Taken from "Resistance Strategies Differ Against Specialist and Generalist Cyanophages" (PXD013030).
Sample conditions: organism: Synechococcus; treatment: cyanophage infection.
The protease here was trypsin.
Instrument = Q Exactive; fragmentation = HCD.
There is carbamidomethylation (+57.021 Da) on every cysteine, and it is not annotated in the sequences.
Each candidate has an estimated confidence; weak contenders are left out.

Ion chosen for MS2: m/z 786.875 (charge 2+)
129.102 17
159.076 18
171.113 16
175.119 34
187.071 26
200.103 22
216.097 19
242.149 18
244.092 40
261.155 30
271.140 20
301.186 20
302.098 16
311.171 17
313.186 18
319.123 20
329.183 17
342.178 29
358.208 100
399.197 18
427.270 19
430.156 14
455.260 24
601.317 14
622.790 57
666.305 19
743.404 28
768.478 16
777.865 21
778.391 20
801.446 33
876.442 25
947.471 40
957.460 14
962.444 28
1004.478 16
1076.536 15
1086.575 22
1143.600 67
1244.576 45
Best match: IGASPNASDAAEEVNK
Confidence in the match: leaning
Peak labels: 622.790 is y12²⁺; 1244.576 is y12; 261.155 is y2; 962.444 is y9; 777.865 is precursor-H2O²⁺; 301.186 is a4; 666.305 is y13²⁺; 216.097 is internal-GAS; 242.149 is b3; 129.102 is y1-H2O; 329.183 is b4; 311.171 is b4-H2O; 171.113 is b2